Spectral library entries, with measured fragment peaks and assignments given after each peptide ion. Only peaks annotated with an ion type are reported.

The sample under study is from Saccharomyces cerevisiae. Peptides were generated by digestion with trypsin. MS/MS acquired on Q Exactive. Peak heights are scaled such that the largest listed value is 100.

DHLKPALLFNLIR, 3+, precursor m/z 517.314
110.071 8 Imm-H
120.081 55 Imm-F
141.102 5 int. PA-CO
169.096 7 int. PA
175.118 30 y_1
199.179 30 int. LL-CO
225.097 5 a_2
227.174 6 int. LL
253.092 48 b_2
262.117 7 int. FN
271.177 6 y_2-NH3
282.180 6 int. PAL
366.176 30 b_3
388.226 17 b_7^2
401.285 15 y_3
498.303 7 y_4-NH3
515.328 45 y_4
662.395 100 y_5
775.470 48 y_6
Chance of being right: 0.99